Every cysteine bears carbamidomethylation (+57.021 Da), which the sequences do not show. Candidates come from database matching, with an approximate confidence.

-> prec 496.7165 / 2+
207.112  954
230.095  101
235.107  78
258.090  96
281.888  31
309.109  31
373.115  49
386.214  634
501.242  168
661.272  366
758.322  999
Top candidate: SFPCDGPGR
Confidence: almost certain
Modifications: only the fixed ones
Elemental formula: C41H61N13O14S
Monoisotopic mass: 991.4182 Da
Mass error: +0.3 ppm
Explained intensity: 98%
Bonds covered: 4 of 8
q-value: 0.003
Precursor neutral mass: 991.418 Da
Termini: one end was not made by the enzyme
Residues whose order the peaks leave open: S1-F2, G6-R9
Assignments:
y4: 386.214
y5 +D: 501.242
y6 +C: 661.272
y7 +P: 758.322
b2 +SF: 235.107
a2: 207.112
internal-PC-CO: 230.095
internal-PC: 258.090
internal-PCD: 373.115

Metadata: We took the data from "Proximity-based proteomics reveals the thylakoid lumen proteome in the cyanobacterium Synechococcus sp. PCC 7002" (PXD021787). Organisms in this study: Synechococcus sp. and Picosynechococcus sp. PCC 7002. Sample conditions: strain: PCC 7002; material: cells; medium: A+ medium, 37 °C, continuous light; treatment: biotin-phenol 2.5 mM 30 min then H2O2 10 mM 1 min (APEX2 labelling); extract: streptavidin enrichment of biotinylated proteins, on-bead trypsin digest. Digestion was done with trypsin. Instrument used: Q Exactive HF-X. Multiply charged fragments may be listed at their singly charged m/z, since the data were charge-deconvoluted.